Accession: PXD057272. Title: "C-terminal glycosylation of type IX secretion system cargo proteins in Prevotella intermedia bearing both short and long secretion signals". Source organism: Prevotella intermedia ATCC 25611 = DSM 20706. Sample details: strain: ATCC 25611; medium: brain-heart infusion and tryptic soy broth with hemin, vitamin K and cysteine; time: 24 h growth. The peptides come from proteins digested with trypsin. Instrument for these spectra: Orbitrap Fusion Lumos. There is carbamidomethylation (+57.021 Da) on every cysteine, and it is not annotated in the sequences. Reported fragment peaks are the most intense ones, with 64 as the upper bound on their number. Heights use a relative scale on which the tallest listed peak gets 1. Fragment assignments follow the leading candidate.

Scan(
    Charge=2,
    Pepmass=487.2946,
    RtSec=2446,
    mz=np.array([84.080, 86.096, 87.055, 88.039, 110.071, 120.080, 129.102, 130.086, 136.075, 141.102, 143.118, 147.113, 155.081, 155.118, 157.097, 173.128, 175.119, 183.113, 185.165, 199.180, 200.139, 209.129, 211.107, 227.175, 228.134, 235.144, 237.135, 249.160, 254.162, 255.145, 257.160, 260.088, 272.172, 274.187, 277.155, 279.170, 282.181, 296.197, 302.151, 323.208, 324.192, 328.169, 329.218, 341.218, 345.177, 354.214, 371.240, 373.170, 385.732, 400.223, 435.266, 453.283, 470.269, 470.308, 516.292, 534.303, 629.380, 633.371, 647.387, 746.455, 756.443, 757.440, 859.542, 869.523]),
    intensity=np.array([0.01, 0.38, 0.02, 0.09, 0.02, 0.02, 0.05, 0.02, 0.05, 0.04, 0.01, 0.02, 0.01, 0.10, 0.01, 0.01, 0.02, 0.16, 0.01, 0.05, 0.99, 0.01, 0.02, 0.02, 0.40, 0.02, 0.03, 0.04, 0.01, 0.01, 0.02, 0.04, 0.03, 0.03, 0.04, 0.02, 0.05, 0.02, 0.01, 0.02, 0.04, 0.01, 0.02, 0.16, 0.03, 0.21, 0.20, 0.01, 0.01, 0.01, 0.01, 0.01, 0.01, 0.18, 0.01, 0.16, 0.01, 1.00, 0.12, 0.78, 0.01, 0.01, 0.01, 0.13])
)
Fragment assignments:
- 274.187: y2 +RV
- 371.240: y3 +P
- 470.308: y4 +V
- 633.371: y5 +Y
- 746.455: y6 +I
- 859.542: y7 +L
- 228.134: b2 +NL
- 341.218: b3 +I
- 257.160: y2-NH3
- 354.214: y3-NH3
- 453.283: y4-NH3
- 211.107: b2-NH3
- 323.208: b3-H2O
- 324.192: b3-NH3
- 87.055: a1
- 200.139: a2
- 199.180: int LI-CO
- 227.175: int LI
- 249.160: int IY-CO
- 254.162: int PR
- 277.155: int IY
- 516.292: int YVPR
- 86.096: immonium L/I
- 136.075: immonium Y
Match: NLIYVPRV [99%]
Monoisotopic mass: 972.5757 Da; Mass error: -1.0 ppm; Intensity explained: 77%; Backbone bonds with an ion: 6 of 7; Protein: Ribosomal RNA small subunit methyltransferase G (rsmG, A0A2D3LN68); Position in protein: 201-208; Protein's organism: Prevotella intermedia; Neutral mass: 972.575 Da